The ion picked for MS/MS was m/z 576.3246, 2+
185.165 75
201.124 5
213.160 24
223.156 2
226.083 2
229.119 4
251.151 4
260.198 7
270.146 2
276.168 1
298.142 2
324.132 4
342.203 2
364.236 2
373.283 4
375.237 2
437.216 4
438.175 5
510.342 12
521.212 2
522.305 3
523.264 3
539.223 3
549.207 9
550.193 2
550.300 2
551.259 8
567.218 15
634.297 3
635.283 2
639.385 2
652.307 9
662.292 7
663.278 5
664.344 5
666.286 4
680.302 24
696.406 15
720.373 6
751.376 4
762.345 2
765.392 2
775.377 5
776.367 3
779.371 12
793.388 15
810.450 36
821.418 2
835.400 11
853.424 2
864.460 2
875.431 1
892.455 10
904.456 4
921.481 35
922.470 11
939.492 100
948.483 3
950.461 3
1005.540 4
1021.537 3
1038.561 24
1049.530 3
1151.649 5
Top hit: LVENGEHIIK
Confidence: 99%
Modified residues: none | Molecular formula: C51H86N14O16 | Calculated mass: 1150.6346 Da | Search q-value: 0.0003 | Protein: Acetyl-CoA carboxylase (ACC1, Q00955) | Taxon: Saccharomyces cerevisiae | Observed mass: 1150.635 Da | Specificity: one end was not made by the enzyme | Order not fixed by the main ion series: none
Assigned peaks: 185.165 a2; 201.124 int. VE-CO; 213.160 b2; 223.156 int. HI-CO; 229.119 int. VE; 251.151 int. HI; 260.198 y2; 324.132 int. GEH; 342.203 b3; 364.236 int. HII; 373.283 y3; 437.216 int. GEHI; 438.175 int. NGEH; 510.342 y4; 639.385 y5; 696.406 y6; 751.376 a7; 762.345 b7-NH3; 779.371 b7; 810.450 y7; 864.460 a8; 875.431 b8-NH3; 892.455 b8; 921.481 y8-H2O; 922.470 y8-NH3; 939.492 y8; 1005.540 b9; 1021.537 y9-NH3; 1038.561 y9; 1151.649 precursor

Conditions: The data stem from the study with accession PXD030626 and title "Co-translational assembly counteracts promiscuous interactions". Taxon: Saccharomyces cerevisiae. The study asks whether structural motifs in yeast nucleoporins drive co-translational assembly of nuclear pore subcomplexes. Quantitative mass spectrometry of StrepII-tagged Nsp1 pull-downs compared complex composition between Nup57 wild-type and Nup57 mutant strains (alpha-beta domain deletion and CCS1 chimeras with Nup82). Recorded for this sample: material: affinity pull-down eluate. The digest was prepared with trypsin. The mass spectrometer was Orbitrap Fusion Lumos. Peaks come from MaxQuant's processed lists, in which most multiply charged fragments are given as 1+.